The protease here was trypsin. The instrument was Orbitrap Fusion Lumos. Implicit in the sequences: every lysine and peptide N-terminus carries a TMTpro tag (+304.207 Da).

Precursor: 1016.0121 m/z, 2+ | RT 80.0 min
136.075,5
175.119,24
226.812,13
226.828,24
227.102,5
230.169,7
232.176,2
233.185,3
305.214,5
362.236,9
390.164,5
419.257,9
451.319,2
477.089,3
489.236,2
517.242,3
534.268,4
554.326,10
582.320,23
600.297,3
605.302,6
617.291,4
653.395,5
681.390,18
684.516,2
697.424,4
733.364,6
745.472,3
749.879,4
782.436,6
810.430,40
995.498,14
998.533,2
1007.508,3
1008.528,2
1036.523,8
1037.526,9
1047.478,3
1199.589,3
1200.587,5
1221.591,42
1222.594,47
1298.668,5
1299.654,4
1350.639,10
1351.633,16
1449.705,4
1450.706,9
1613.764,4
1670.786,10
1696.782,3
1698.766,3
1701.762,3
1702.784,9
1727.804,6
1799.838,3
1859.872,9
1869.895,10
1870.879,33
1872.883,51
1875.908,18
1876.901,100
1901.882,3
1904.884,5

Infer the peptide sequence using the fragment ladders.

With m/z 1016.0121 and charge 2+, the precursor has a neutral mass of 2030.010 Da.

Reading the y ions from the C-terminus, with water plus a proton (19.018) as the start:
y1 175.119: +156.101 = R
y ion 534.268: +359.149 = a gap that this step does not resolve
y ion 605.302: +71.034 = A
y ion 733.364: +128.062 = Q
y ion 995.498: +262.134 = a gap that could be V + Y
y ion 1221.591: +226.093 = a gap that could be E + P
y ion 1350.639: +129.048 = E
y ion 1449.705: +99.066 = V
What is left from the last y ion to MH+: 581.31 = a gap that could be N + Y, after taking off the terminal +304.21

b series from the N-terminal end, starting value H+ (1.007):
b1 362.236: +361.229 = G with the terminal +304.21
b2 419.257: +57.021 = G
b3 582.320: +163.063 = Y
b4 681.390: +99.070 = V
b5 810.430: +129.040 = E
b7 1036.523: +226.093 = a gap that could be E + P
b8 1199.589: +163.066 = Y
b9 1298.668: +99.079 = V

Together the steps give GGYVE(226.093 Da)YVQA(359.149 Da)R, with each open stretch written as its mass.

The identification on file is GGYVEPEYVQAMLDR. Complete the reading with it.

226.093 = PE (calculated 226.095)
359.149 = MLD (calculated 359.151)
Peptide mass: 2030.010 Da (calculated).

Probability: 99%
What each peak is:
y1 175.12
y4 534.27
y5 605.30
y6 733.36
y8 995.50
y10 1221.59
y11 1350.64
y12 1449.71
b1 362.24
b2 419.26
b3 582.32
b4 681.39
b5 810.43
b7 1036.52
b8 1199.59
b9 1298.67
y4-NH3 517.24
a3 554.33
a4 653.40
a5 782.44
a7 1008.53
precursor-NH3++ 1007.51
int PEY 390.16
int YVEP 489.24
int PEYVQ 617.29
imm. Y 136.08
intact tag 305.21
b7 isotope 1037.53
y10 isotope 1222.59
y11 isotope 1351.63